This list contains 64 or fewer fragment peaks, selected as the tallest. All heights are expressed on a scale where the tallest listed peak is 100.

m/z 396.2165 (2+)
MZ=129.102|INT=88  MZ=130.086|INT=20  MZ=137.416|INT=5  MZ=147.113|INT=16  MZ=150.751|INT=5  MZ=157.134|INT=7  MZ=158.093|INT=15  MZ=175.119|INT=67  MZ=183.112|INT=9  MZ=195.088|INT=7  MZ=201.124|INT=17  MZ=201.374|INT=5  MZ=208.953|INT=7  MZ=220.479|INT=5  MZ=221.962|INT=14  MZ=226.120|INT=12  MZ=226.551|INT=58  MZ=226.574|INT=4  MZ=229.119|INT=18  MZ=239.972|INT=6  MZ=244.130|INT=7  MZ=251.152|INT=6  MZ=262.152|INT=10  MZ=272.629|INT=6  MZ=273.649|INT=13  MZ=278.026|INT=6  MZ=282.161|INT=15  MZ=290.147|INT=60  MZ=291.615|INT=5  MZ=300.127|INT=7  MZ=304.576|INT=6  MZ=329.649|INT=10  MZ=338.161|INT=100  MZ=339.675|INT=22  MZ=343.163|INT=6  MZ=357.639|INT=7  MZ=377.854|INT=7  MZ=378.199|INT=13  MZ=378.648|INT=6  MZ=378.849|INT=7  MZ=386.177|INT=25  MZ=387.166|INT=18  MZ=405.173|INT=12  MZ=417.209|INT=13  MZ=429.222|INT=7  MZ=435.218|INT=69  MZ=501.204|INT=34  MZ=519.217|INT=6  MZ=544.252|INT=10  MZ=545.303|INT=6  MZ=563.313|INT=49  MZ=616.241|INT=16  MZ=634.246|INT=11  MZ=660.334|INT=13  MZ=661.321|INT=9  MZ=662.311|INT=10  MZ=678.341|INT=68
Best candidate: LDKGSGSK - very strong, 99%
Molecular formula: C32H58N10O13; Precursor mass error: -0.0 ppm; Backbone bonds with an ion: 5 of 7; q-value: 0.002; Precursor neutral mass: 790.418 Da; Residues whose order the peaks leave open: S5-S7
Peak assignments: 129.102 y_1-H2O, 130.086 y_1-NH3, 147.113 y_1, 201.124 a_2, 229.119 b_2, 273.649 y_6-NH3(2+), 282.161 y_6(2+), 339.675 y_7(2+), 378.199 y_4, 417.209 y_5-H2O, 435.218 y_5, 545.303 y_6-H2O, 563.313 y_6, 660.334 y_7-H2O, 661.321 y_7-NH3, 678.341 y_7

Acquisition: In terms of species, the sample is from Fomitopsis pinicola. Enzyme: trypsin. MS used: Orbitrap Exploris 480.